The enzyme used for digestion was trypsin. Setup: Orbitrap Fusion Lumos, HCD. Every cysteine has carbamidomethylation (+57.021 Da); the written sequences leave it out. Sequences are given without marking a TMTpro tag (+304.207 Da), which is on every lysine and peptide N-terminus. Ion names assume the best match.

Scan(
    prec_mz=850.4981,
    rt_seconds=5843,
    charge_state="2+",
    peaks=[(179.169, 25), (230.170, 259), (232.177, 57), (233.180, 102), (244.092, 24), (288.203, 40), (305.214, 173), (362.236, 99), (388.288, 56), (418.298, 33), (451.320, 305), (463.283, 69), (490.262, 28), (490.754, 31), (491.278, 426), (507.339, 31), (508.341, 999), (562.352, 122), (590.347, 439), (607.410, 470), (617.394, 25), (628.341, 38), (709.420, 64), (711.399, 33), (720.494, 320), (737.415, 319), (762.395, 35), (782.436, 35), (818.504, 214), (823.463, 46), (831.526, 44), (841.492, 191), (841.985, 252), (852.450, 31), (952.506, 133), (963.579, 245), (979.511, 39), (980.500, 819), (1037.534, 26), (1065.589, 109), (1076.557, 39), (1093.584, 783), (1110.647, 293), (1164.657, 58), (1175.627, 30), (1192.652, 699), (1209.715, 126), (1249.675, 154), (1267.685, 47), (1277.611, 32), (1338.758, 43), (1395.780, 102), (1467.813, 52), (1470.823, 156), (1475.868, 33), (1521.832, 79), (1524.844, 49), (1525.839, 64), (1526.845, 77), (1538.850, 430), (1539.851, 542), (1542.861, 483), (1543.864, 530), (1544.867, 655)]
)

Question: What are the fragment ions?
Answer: {"244.092": "internal NE", "305.214": "intact tag", "362.236": "b1", "451.320": "y1", "463.283": "a2", "491.278": "b2", "508.341": "y2", "562.352": "a3", "590.347": "b3", "607.410": "y3", "709.420": "a4", "720.494": "y4", "737.415": "b4", "831.526": "y5-18", "841.492": "precursor-18^2", "841.985": "precursor-17^2", "952.506": "a6", "963.579": "y6", "980.500": "b6", "1065.589": "a7", "1076.557": "b7-17", "1093.584": "b7", "1110.647": "y7", "1164.657": "a8", "1175.627": "b8-17", "1192.652": "b8", "1209.715": "y8", "1249.675": "b9", "1338.758": "y9"}

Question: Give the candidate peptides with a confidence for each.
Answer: {"GEVFNELVGK": "99%"}

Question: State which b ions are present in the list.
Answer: b1, b2, b3, b4, b6, b7, b8 and b9.

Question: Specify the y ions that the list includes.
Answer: y1, y2, y3, y4, y6, y7, y8 and y9.

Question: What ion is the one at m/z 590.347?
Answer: That's b3 at m/z 590.347, in other words the first 3 residues (GEV), charge 1+.

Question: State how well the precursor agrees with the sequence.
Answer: +0.9 ppm, based on a calculated m/z of 850.4974.